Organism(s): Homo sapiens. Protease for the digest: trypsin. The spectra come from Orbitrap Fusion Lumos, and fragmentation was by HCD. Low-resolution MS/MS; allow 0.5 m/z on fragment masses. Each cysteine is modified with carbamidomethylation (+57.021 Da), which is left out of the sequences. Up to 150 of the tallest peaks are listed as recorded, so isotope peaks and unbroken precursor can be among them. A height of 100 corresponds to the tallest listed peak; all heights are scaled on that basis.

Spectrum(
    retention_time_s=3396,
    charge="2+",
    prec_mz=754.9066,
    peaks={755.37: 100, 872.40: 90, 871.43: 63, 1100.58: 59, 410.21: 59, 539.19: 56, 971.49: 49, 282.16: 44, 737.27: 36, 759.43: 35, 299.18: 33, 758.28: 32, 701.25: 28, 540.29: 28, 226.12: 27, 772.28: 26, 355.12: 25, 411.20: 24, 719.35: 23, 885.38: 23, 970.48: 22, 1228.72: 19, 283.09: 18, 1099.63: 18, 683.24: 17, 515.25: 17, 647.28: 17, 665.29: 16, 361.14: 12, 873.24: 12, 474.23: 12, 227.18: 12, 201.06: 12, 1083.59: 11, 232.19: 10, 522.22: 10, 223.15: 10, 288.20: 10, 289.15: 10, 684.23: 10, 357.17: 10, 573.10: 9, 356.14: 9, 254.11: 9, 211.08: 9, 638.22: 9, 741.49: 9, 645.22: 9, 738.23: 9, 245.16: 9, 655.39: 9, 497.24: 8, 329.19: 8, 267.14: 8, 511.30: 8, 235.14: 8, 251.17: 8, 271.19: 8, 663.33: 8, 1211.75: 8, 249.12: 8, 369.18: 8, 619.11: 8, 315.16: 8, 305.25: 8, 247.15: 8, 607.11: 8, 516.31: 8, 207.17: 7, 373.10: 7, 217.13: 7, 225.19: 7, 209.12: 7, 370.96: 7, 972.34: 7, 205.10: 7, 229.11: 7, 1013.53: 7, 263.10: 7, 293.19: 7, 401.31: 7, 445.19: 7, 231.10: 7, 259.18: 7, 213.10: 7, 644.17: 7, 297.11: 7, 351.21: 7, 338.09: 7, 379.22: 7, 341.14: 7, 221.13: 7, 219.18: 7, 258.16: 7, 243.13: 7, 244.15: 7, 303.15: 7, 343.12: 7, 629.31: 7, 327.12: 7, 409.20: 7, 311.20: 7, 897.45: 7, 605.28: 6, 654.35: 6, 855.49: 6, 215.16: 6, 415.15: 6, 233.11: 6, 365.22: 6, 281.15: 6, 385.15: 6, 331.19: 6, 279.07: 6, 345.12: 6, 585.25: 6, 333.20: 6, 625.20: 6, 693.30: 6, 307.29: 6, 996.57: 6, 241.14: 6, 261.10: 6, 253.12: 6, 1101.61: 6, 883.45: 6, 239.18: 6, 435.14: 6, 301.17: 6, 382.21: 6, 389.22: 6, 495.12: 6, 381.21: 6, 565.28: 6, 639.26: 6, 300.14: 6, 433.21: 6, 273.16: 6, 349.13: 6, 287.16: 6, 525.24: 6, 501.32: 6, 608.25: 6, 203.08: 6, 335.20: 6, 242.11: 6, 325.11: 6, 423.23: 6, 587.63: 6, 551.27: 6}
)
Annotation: y5 = 539.19 | y6 +D = 654.35 | y10 = 1099.63 | b2 +KP = 226.12 | b3 +A = 297.11 | b4 +L = 410.21 | b8 = 855.49 | b9 +D = 970.48 | y2-H2O = 254.11 | b2-NH3 = 209.12 | b3-H2O = 279.07 | a4 = 382.21 | y5-NH3 or y9 2+ = 522.22
Suggested sequence: KPALGNHHDPAVPR (prob. 0.40)